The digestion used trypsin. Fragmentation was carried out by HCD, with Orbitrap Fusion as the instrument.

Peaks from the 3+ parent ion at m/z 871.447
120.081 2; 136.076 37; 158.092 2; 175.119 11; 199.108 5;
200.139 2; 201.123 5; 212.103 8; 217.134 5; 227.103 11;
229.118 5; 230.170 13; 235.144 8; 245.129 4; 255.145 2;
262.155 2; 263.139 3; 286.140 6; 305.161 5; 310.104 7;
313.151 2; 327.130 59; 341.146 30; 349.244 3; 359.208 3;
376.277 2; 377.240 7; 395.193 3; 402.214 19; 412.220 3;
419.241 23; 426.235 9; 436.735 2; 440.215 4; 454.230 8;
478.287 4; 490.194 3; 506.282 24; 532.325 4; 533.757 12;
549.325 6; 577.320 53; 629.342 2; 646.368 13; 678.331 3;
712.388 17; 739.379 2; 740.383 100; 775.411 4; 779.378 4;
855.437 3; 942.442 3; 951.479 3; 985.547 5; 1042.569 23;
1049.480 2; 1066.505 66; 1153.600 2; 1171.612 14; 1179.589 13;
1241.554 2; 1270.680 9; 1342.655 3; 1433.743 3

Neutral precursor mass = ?
Result 2611.319 Da; calc: (m/z − 1.00728) × 3.

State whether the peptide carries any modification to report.
Yes, record a TMT 6/10/11-plex tag on the N-terminus.

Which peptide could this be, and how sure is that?
* (+229.16)-FEAYPNDLYVEGLPENIPFR [firm, 99%]

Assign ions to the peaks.
b4 740.383 | b7 1066.505 | internal PND 327.130 | b3 577.320 | imm Y 136.076 | internal PEN 341.146 | b2 506.282 | y9 1042.569 | y3 419.241 | y3-NH3 402.214 | a4 712.388 | y10 1171.612 | b8 1179.589 | y5 646.368 | cleaved tag 230.170 | y1 175.119 | internal PE 227.103 | y11 1270.680 | internal PN 212.103 | internal YV-CO 235.144 | internal LPEN 454.230 | b1 377.240 | a3 549.325 | internal VEG 286.140 | internal PF-CO 217.134 | internal PE-CO 199.108 | internal DL-CO 201.123 | y8 985.547 | internal DL 229.118 | y2-NH3 305.161 | y4 532.325 | internal PNDL 440.215 | y6 775.411 | a2 478.287 | internal PF 245.129 | b9 1342.655 | b6 951.479 | y12 1433.743 | internal YV 263.139 | y7-NH3 855.437 | internal YPND 490.194 | a1 349.244 | y5-NH3 629.342 | b7-NH3 1049.480 | y10-H2O 1153.600 | y7²⁺ 436.735 | imm F 120.081 | y1-NH3 158.092